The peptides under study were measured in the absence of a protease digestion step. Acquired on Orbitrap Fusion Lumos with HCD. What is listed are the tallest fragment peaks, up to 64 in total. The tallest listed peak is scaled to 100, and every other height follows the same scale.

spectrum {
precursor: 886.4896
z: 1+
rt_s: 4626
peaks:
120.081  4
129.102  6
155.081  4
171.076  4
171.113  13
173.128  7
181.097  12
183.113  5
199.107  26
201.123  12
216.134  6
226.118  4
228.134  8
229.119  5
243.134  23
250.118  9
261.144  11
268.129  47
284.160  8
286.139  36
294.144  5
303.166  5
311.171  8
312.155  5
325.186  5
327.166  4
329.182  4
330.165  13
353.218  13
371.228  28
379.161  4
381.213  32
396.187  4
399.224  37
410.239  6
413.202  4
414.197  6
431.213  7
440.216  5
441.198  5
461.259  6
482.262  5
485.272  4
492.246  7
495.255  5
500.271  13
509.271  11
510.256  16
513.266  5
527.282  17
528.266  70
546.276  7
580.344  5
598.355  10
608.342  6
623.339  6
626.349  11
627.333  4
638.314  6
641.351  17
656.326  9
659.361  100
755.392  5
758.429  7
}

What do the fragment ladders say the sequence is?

The 1+ precursor at m/z 886.4896 corresponds to a neutral mass of 885.482 Da.

y ladder, read from the C-terminal end, beginning with water plus a proton (19.018):
y2 261.144: +242.126 = a gap consistent with E + L/I, or K + N
y4 461.259: +200.115 = a gap consistent with L/I + S, or T + V
y6 659.361: +198.102 = a gap consistent with P + T
y7 758.429: +99.068 = V
Delta (MH+ - last y): 128.06 = a gap consistent with Q, or A + G

b ladder as read from the N-terminus, with a proton (1.007) as the base:
b 228.134: +227.127 = a gap consistent with A + R, or L/I + N, or Q + V
b 325.186: +97.052 = P
b 513.266: +188.080 = a gap consistent with G + M, or S + T
b 626.349: +113.083 = L/I
b 755.392: +129.043 = E
Between the last b ion and the whole peptide (MH+ - H2O): 113.09 = L/I

The complement of y 461.259 lies 101.05 from b 325.186: T
The complement of y 461.259 lies 87.03 from b 513.266: S

That gives {128.06}VPTSLEL; these steps do not settle the rest. L is written for L/I.

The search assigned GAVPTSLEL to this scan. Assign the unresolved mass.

GA weighs 128.059, for the gap of 128.06.
Its calculated mass is 885.481 Da, and the precursor gives 885.482.

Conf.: 99%
Annotation: y2 at 261.144 | y4 at 461.259 | y6 at 659.361 | y7 at 758.429 | b3 at 228.134 | b4 at 325.186 | b6 at 513.266 | b7 at 626.349 | b8 at 755.392 | y2-H2O at 243.134 | y6-H2O at 641.351 | b6-H2O at 495.255 | b7-H2O at 608.342 | a6 at 485.272 | a7 at 598.355 | int PTS-H2O at 268.129 | int PTS at 286.139 | int SLE-H2O at 312.155 | int SLE at 330.165 | int PTSL at 399.224 | int TSLE at 431.213 | int PTSLE at 528.266